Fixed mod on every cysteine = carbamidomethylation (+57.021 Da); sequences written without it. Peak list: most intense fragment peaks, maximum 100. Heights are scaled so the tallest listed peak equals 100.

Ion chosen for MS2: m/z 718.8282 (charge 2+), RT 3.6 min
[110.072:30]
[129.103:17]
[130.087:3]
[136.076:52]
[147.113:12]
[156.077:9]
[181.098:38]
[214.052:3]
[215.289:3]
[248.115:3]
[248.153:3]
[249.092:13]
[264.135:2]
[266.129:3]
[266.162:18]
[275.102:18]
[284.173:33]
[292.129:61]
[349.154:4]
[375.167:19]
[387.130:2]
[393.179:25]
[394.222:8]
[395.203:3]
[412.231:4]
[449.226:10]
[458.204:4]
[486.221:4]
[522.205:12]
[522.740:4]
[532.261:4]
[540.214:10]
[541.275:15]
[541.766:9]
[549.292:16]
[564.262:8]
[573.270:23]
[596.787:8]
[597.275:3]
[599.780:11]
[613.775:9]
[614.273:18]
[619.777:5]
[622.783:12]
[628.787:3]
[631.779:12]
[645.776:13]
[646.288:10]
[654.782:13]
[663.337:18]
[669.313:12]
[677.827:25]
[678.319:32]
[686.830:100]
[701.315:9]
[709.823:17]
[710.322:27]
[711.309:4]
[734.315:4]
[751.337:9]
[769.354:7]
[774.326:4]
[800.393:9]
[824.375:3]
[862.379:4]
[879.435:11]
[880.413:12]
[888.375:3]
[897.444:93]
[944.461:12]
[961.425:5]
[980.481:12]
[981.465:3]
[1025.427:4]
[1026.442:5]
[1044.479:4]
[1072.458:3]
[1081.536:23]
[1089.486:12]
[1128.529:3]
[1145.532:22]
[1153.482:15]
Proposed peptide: YQTM(+15.99)PHNHQHK, 99%
Mods: oxidation on M4
Formula: C61H89N21O18S
Theoretical neutral mass: 1435.6415 Da
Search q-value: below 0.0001
Protein match: Multifunctional fusion protein (A0A7M7LJ07)
Residues: 84-94
Taxon: Nasonia vitripennis
Order not fixed by the main ion series: Y1-Q2
Fragment assignments:
686.830 parent-64^2
897.444 y7
292.129 b2
136.076 imm. Y
284.173 y2
110.072 imm. H
710.322 parent-17^2
393.179 b3
1081.536 y9-64
573.270 y9^2
1145.532 y9
375.167 b3-18
266.162 y2-18
663.337 y5
275.102 b2-17
129.103 y1-18
709.823 parent-18^2
549.292 y4
1153.482 b9
249.092 int. TM(+15.99)
645.776 b10^2
980.481 y8-64
1089.486 b9-64
147.113 y1
522.205 b4-18
880.413 y7-17
449.226 y7^2
540.214 b4
800.393 y6
751.337 int. PHNHQH
564.262 y9-18^2
394.222 y3-18
961.425 b8-64
412.231 y3
532.261 y4-17
1044.479 y8
1025.427 b8
774.326 b6
522.740 y8^2
486.221 int. PHNH
628.787 y10-17^2
395.203 y3-17
888.375 b7
130.087 y1-17
824.375 b7-64
264.135 a2

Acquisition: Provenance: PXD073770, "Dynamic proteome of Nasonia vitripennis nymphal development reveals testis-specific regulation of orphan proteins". Organism(s): Nasonia vitripennis. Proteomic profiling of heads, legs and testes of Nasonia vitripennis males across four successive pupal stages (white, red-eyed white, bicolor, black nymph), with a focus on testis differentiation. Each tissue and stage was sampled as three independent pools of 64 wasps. Enzymatic digestion was performed using trypsin. The mass spectrometer was Q Exactive HF.